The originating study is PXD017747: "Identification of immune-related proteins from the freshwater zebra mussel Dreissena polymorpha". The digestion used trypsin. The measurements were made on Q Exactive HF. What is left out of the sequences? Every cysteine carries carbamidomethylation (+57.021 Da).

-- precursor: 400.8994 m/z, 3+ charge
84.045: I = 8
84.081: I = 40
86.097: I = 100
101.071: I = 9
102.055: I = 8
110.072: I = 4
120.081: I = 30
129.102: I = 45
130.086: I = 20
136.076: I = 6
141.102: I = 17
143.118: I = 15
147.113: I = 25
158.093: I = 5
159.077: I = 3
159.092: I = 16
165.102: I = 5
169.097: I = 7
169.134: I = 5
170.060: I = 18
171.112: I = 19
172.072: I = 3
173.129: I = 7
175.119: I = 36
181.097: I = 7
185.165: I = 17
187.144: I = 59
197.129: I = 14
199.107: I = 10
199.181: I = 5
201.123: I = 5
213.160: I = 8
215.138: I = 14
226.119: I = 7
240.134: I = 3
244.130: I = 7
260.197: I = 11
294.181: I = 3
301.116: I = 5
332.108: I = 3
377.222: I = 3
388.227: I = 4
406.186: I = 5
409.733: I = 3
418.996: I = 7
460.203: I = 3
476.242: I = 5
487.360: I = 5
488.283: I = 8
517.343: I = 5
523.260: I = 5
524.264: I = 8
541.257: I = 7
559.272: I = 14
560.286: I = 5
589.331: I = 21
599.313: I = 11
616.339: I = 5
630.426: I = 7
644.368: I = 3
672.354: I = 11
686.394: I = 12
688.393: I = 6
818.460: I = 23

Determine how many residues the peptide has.
Residue count: 11.

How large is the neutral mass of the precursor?
1199.676 Da. Working: subtract the proton mass 1.00728 from the m/z, then multiply by 3.

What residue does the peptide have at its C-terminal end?
K = lysine.

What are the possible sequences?
APTISEDKVLK, confident, 99%

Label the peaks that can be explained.
147.113: y1
260.197: y2
487.360: y4
818.460: y7
409.733: y7++
377.222: y10+++
169.097: b2
129.102: y1-H2O
130.086: y1-NH3
141.102: a2
332.108: internal-SED
460.203: internal-SEDK
84.045: imm(E-H2O)
84.081: imm(K-NH3)
86.097: imm(L/I)
102.055: imm(E)